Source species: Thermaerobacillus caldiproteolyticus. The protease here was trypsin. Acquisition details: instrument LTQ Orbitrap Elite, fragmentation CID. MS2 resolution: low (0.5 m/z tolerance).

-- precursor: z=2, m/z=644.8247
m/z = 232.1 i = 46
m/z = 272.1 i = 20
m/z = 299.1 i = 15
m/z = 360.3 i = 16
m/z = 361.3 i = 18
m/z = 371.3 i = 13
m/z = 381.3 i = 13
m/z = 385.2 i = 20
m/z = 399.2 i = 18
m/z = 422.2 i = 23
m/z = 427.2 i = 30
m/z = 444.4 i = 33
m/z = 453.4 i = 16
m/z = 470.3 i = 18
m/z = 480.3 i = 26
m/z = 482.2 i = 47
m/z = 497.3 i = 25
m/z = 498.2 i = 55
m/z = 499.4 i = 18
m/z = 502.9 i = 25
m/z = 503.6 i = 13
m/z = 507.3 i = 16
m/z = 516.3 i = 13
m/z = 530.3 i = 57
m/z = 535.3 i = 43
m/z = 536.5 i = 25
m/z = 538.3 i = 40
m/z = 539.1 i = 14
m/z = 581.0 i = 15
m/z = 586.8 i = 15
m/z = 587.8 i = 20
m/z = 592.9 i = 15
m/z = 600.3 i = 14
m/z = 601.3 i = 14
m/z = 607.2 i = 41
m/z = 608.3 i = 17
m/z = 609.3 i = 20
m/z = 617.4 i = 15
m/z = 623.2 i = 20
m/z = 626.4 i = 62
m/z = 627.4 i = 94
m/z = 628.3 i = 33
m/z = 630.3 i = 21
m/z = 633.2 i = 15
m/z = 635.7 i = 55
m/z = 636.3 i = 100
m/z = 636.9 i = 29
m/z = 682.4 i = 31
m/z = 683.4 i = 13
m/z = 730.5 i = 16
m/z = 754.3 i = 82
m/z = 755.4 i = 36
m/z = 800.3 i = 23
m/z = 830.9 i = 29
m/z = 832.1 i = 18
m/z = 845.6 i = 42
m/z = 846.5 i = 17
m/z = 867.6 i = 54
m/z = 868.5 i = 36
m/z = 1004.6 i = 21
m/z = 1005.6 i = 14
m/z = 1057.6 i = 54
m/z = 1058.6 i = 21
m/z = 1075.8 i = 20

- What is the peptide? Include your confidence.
  NVAHLFYPDGR - 0.99

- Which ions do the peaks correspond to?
    232.1 y2
  422.2 b4
  427.2 y4-NH3
  444.4 y4
  502.9 y8²⁺
  535.3 b5
  538.3 y9²⁺
  607.2 y5
  608.3 y5 iso1
  635.7 precursor-H2O²⁺
  682.4 b6
  683.4 b6 iso1
  754.3 y6
  755.4 y6 iso1
  845.6 b7
  846.5 b7 iso1
  867.6 y7
  868.5 y7 iso1
  1004.6 y8
  1005.6 y8 iso1
  1057.6 b9
  1058.6 b9 iso1
  1075.8 y9

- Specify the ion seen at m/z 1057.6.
  The m/z 1057.6 peak is b9, meaning the first 9 residues (NVAHLFYPD), charge 1+.

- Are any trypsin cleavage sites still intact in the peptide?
  There are none.

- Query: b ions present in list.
  b4, b5, b6, b7 and b9.